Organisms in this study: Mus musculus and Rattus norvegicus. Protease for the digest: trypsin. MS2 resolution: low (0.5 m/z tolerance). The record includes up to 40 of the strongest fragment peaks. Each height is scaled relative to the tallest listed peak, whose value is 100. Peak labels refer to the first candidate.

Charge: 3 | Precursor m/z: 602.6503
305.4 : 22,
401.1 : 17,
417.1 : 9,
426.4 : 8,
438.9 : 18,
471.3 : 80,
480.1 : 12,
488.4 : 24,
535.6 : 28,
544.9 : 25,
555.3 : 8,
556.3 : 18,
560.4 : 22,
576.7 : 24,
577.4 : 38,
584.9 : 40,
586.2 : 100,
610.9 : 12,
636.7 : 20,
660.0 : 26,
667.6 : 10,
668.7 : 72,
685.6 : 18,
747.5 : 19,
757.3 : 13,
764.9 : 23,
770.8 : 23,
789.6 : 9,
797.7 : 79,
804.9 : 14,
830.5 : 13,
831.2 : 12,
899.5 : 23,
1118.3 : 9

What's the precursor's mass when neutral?
1804.929 Da, from (m/z − 1.00728) × 3.

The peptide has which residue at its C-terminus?
K = lysine.

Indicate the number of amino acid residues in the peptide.
17 residues.

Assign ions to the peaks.
471.3 y4; 586.2 y5; 401.1 y7²⁺; 636.7 y12²⁺; 685.6 y13²⁺; 797.7 y15²⁺; 789.6 b8; 438.9 b9²⁺; 610.9 b12²⁺; 668.7 b13²⁺; 830.5 b16²⁺

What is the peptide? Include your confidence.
{"IVSHPGPTSESKDPVQK": "99%"}

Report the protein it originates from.
Protein piccolo (Pclo, Q9QYX7, Mus musculus), residues 773 to 789.

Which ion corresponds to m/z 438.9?
The peak at m/z 438.9 comes from b9²⁺, that is, the first 9 residues (IVSHPGPTS), charge 2+.

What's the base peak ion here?
The annotation at m/z 586.2 is y5, which stands for the last 5 residues (DPVQK), charge 1+.

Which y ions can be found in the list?
y4, y5, y7, y12, y13 and y15.